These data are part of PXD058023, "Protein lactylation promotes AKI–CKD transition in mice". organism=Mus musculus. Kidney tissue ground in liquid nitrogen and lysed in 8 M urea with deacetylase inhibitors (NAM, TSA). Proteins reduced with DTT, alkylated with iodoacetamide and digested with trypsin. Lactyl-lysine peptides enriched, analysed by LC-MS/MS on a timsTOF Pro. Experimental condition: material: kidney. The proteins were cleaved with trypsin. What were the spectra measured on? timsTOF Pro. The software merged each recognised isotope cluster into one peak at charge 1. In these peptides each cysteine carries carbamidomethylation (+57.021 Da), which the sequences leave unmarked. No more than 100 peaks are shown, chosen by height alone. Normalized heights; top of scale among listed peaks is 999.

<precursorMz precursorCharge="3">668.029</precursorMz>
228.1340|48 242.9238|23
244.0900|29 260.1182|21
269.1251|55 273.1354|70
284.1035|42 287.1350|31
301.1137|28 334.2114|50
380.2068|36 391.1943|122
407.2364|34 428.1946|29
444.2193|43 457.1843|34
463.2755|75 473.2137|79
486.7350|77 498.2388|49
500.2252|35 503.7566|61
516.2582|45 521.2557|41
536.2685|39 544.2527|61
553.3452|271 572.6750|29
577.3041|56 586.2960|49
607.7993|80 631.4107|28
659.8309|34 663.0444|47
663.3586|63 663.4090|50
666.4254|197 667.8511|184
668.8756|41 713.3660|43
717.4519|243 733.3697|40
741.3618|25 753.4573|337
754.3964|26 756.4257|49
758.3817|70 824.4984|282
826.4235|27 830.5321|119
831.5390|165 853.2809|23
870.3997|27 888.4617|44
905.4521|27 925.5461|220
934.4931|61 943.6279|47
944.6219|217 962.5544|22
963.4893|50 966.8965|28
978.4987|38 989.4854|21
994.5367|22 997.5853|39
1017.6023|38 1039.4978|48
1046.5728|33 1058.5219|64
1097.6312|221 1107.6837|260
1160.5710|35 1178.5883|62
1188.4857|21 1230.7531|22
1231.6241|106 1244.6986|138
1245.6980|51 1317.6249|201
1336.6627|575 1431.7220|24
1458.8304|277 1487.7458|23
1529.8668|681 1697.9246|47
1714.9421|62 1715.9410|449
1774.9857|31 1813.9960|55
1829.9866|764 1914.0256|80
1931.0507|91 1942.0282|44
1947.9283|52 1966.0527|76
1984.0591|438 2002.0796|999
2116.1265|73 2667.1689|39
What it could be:
#1 ATNWAK[+86.0368]FTATASLGVIHK	90%
Intensity explained: 60% | Bonds covered: 13 of 17 | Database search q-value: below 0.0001 | Taxon: Mus musculus | Observed mass: 2001.065 Da
Fragment ions: 553.3452 (y(5)), 666.4254 (y(6)), 753.4573 (y(7)), 824.4984 (y(8)), 925.5461 (y(9)), 463.2755 (y(9)^2+), 1097.6312 (y(11)), 1244.6986 (y(12)), 1458.8304 (y(13)), 1529.8668 (y(14)), 1715.9410 (y(15)), 1829.9866 (y(16)), 1931.0507 (y(17)), 287.1350 (b(3)), 473.2137 (b(4)), 544.2527 (b(5)), 758.3817 (b(6)), 905.4521 (b(7)), 503.7566 (b(8)^2+), 1178.5883 (b(10)), 1336.6627 (b(12)), 756.4257 (y(14)-H2O^2+), 1697.9246 (y(15)-H2O), 1914.0256 (y(17)-NH3), 269.1251 (b(3)-H2O), 741.3618 (b(6)-NH3), 444.2193 (b(7)-H2O^2+), 1160.5710 (b(10)-H2O), 659.8309 (b(12)-H2O^2+), 1431.7220 (b(13)-H2O), 516.2582 (a(5)), 2002.0796 (p), 586.2960 (int NWAK[+86.0368]), 1245.6980 (y(12) isotope)